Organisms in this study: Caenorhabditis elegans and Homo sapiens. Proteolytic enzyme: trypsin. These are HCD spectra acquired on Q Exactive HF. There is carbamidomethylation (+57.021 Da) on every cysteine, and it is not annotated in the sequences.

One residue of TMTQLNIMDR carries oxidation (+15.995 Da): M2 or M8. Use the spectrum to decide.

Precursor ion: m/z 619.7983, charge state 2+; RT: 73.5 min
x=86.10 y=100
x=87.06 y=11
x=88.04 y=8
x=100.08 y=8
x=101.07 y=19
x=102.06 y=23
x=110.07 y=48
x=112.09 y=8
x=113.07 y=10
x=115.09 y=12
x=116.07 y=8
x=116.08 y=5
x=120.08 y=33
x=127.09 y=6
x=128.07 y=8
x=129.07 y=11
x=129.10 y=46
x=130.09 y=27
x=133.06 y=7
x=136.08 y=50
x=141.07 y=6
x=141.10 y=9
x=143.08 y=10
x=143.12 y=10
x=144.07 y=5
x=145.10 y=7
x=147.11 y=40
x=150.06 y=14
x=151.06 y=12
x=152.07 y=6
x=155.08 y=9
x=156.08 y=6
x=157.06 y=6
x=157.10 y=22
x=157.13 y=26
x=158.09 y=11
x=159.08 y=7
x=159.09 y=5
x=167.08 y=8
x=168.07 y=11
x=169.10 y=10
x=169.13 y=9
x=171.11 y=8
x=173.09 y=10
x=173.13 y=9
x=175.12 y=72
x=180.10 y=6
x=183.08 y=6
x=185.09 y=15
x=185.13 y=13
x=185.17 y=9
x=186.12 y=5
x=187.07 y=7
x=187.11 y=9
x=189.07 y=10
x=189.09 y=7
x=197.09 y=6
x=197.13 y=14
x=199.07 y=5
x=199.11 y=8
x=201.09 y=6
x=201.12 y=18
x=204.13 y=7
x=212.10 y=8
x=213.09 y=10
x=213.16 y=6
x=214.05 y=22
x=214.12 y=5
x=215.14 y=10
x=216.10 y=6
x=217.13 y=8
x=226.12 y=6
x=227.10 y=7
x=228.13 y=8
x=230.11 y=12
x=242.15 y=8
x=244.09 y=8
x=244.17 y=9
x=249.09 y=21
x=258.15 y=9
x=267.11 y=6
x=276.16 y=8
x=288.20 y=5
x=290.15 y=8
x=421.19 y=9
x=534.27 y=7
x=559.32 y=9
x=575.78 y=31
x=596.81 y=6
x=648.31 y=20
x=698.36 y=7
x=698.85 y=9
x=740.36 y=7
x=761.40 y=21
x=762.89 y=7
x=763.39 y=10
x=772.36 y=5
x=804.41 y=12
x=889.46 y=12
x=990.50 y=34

The modification must be on M2, not on M8, to fit b2 at 249.09, y6 at 761.40 and y8 at 990.50. The site turns out to be M2: TM[Oxidation]TQLNIMDR.

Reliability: 99%
What each peak is:
* 86.10 = imm. L/I
* 175.12 = y1
* 990.50 = y8
* 761.40 = y6
* 249.09 = b2
* 648.31 = y5
* 101.07 = imm. Q
* 185.09 = b2-CH4SO
* 889.46 = y7
* 87.06 = imm. N
* 158.09 = y1-NH3
* 421.19 = y3
* 290.15 = y2
* 88.04 = imm. D
* 112.09 = imm. R-NH3
* 534.27 = y4